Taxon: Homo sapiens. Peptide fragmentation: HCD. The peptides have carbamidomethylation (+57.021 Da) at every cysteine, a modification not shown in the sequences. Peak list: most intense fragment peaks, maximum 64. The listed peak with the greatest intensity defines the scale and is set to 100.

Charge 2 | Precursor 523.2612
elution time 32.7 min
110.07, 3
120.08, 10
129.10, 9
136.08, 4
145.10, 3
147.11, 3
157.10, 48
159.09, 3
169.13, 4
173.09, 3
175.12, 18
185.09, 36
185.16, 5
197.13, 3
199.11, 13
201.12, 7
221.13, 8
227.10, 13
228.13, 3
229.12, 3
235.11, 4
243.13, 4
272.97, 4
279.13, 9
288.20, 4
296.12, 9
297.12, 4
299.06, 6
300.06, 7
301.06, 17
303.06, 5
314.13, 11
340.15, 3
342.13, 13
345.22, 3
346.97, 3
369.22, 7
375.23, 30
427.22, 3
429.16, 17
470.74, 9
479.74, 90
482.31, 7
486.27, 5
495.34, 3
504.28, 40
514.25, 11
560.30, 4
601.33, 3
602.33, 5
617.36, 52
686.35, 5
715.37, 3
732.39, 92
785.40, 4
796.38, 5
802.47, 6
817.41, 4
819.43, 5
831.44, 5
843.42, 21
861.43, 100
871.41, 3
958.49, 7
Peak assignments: 157.10: a2 | 175.12: y1 | 185.09: b2 | 199.11: internal PE-CO | 201.12: internal SL | 227.10: internal PE | 229.12: internal DL | 243.13: internal LE | 288.20: y2 | 296.12: b3-H2O | 314.13: b3 | 342.13: internal PED | 375.23: y3 | 429.16: b4 | 470.74: y8-H2O 2+ | 479.74: y8 2+ | 486.27: y4-H2O | 504.28: y4 | 514.25: precursor-H2O 2+ | 617.36: y5 | 715.37: y6-NH3 | 732.39: y6 | 843.42: y7-H2O | 861.43: y7 | 958.49: y8
Candidates:
1. SPEDLESLR - 99%
Formula: C43H72N12O18 | Error: -0.9 ppm | Backbone bonds with an ion: 8 of 8 | Species: Homo sapiens | Measured neutral mass: 1044.508 Da